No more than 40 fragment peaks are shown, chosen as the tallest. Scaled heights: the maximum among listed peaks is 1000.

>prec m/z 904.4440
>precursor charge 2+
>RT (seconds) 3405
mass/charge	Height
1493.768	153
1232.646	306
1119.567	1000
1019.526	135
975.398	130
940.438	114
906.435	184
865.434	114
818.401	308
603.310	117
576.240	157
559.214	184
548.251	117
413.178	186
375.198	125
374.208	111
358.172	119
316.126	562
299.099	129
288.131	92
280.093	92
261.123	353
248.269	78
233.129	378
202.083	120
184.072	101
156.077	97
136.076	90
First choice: [+57.0215]-SGNPYITLSSQDINNK, 0.70
Annotated peaks: 136.076 is immonium Y, 184.072 is b_2-H2O, 202.083 is b_2, 233.129 is internal PY-CO, 261.123 is internal PY, 288.131 is a_3, 299.099 is b_3-NH3, 316.126 is b_3, 358.172 is y_3-NH3, 374.208 is internal PYI, 375.198 is y_3, 413.178 is b_4, 548.251 is a_5, 559.214 is b_5-NH3, 576.240 is b_5, 603.310 is y_5, 818.401 is y_7, 1119.567 is y_10, 1232.646 is y_11

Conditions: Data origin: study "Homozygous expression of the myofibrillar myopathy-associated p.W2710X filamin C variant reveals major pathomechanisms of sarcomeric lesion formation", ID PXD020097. The sample was prepared from Mus musculus. Sample conditions: material: soleus muscle fiber sarcoplasm, laser-microdissected; extract: tryptic digest. The peptides come from proteins digested with trypsin. Source instrument: Q Exactive.